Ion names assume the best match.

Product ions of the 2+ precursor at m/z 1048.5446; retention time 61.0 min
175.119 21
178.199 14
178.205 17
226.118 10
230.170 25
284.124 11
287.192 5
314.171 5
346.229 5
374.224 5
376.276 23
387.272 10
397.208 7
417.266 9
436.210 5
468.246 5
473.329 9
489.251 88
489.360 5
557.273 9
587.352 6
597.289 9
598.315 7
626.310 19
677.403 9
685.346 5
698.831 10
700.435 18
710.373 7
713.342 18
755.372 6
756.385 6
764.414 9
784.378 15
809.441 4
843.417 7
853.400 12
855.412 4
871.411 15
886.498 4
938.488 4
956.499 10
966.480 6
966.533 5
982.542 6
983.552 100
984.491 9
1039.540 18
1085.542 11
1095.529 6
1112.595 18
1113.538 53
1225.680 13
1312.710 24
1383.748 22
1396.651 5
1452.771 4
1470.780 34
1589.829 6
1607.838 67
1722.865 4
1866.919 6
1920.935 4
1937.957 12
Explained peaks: 175.12 y1 | 387.27 y3 | 587.35 y5 | 700.44 y6 | 886.50 y8 | 983.55 y9 | 1112.60 y10 | 1225.68 y11 | 1312.71 y12 | 1383.75 y13 | 1470.78 y14 | 1607.84 y15 | 1722.87 y16 | 287.19 b1 | 374.22 b2 | 489.25 b3 | 626.31 b4 | 713.34 b5 | 784.38 b6 | 871.41 b7 | 984.49 b8 | 1113.54 b9 | 557.27 b9(2+) | 1396.65 b12 | 698.83 b12(2+) | 755.37 b13(2+) | 855.41 b15(2+) | 966.53 y9-NH3 | 1452.77 y14-H2O | 1589.83 y15-H2O | 853.40 b7-H2O | 966.48 b8-H2O | 1095.53 b9-H2O | 346.23 a2 | 598.32 a4 | 685.35 a5 | 756.39 a6 | 843.42 a7 | 956.50 a8 | 1085.54 a9 | 1039.54 parent-H2O(2+) | 284.12 int. EPG | 314.17 int. ELA | 397.21 int. LEPG | 468.25 int. PGELA | 597.29 int. PGELAE | 230.17 tag ion
Likeliest peptide: (+229.16)-GSDHSASLEPGELAELVR, probability 99%
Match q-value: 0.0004
Measured neutral mass: 2095.075 Da
Residues whose order the peaks leave open: G11-E12, A14-E15, L16-V17

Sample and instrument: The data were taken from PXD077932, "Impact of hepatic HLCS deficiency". Species sampled: Mus musculus. Experimental condition: run type: fraction series; material: liver; genotype: Hlcs floxed; time: 24 h fasted; tmt mix: eGFP-injected control and iCre-injected Hlcs liver knockout; fraction: 20. Digestion: trypsin. Peptides were fragmented with HCD and the spectra were recorded on Orbitrap Fusion Lumos.